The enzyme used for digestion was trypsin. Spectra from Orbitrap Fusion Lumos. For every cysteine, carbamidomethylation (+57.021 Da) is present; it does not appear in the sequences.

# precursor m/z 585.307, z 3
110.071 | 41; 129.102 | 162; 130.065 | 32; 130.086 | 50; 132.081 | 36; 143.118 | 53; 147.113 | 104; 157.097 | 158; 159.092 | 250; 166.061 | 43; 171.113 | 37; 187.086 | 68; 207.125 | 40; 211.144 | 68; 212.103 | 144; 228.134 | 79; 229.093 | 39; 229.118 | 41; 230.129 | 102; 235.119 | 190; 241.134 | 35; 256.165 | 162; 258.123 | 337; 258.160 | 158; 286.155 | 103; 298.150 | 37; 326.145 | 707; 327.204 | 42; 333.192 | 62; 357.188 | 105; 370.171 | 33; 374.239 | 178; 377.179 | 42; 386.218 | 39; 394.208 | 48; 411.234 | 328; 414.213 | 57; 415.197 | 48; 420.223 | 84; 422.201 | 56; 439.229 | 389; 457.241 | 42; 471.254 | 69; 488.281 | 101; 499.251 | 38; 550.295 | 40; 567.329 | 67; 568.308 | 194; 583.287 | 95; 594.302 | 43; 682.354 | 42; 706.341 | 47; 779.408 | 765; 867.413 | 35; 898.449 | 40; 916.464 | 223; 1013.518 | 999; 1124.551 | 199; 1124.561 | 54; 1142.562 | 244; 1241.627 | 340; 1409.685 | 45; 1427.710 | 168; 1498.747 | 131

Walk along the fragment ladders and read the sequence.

The 3+ precursor ion, m/z 585.307, has neutral mass 1752.899 Da.

y ladder as read from the C-terminus, with water plus a proton (19.018) as the base:
y1 147.113: +128.095 = K
y2 333.192: +186.079 = W
y3 420.223: +87.031 = S
y4 583.287: +163.064 = Y
y5 682.354: +99.067 = V
y6 779.408: +97.054 = P
y7 916.464: +137.056 = H
y8 1013.518: +97.054 = P
y9 1142.562: +129.044 = E
y10 1241.627: +99.065 = V
y11 1427.710: +186.083 = W
y12 1498.747: +71.037 = A
Mass difference, last y ion to MH+: 255.16 = a gap that fits R + V (order open)

From the N-terminus, the b series, with one proton (1.007) as its origin:
b 157.097: +156.090 = a gap that fits R, or G + V (order open)
b 256.165: +99.068 = V
b 327.204: +71.039 = A

What the steps support is <156.090>VAWVEPHPVYSWK; they leave the rest open.

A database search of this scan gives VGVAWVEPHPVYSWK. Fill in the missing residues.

156.090 = VG (calculated 156.090)
Total: 1752.899 Da calculated, 1752.899 Da from the precursor.

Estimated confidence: 99%
Fragment matches: immonium H 110.071, a2 129.102, y1-NH3 130.086, internal VA-CO 143.118, y1 147.113, b2 157.097, immonium W 159.092, internal VA 171.113, internal PH-CO 207.125, internal GVA 228.134, internal VE 229.118, internal AW-CO 230.129, internal PH 235.119, b3 256.165, internal AW 258.123, internal WV-CO 258.160, internal WV 286.155, b4 327.204, y2 333.192, internal GVAW 414.213, internal WVE 415.197, y3 420.223, y4 583.287, internal PHPVY 594.302, y5 682.354, y6 779.408, y7-H2O 898.449, y7 916.464, y8 1013.518, y9-H2O 1124.551, y9 1142.562, y10 1241.627, y11 1427.710, y12 1498.747